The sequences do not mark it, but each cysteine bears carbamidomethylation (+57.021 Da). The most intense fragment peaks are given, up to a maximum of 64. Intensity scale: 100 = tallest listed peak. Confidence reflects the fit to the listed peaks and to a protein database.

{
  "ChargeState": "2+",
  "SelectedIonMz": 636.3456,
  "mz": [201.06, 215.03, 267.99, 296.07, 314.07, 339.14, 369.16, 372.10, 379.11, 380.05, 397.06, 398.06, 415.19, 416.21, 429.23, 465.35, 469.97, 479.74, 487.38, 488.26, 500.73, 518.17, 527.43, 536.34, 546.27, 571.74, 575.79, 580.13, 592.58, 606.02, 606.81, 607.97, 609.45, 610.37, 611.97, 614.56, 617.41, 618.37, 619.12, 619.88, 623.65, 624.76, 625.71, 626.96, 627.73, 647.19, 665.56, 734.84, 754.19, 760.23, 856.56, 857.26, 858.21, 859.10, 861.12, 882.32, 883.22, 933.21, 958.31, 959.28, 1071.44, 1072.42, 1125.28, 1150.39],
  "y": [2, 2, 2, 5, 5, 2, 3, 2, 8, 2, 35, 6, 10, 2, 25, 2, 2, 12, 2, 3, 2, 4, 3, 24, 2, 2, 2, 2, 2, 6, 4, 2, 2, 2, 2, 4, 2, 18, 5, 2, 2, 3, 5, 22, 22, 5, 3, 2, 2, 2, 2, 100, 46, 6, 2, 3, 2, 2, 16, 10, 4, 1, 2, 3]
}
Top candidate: EALTPLEQGSVK [secure, 99%]
PTMs: none | Chemical formula: C55H94N14O20 | Precursor error: -0.2 ppm | Explained intensity: 70% | Observed mass: 1270.677 Da | Order taken from the database: G9-K12
Marked peaks: b3-H2O at 296.07; b3 at 314.07; b4-H2O at 397.06; b4-H2O 13C at 398.06; b4 at 415.19; b4 13C at 416.21; y8++ at 429.23; y9++ at 479.74; y5 at 518.17; y10++ at 536.34; y11++ at 571.74; precursor-H2O++ at 626.96; y6 at 647.19; y7 at 760.23; y8 at 857.26; y8 13C at 858.21; b8 at 882.32; b8 13C at 883.22; y9 at 958.31; y9 13C at 959.28; y10 at 1071.44; y10 13C at 1072.42

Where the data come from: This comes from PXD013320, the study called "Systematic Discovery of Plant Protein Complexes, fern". Organism(s): Ceratopteris richardii. Proteins were proteolysed with trypsin. The data come from Orbitrap Fusion. Fragments were measured at unit resolution, so match them within 0.5 m/z.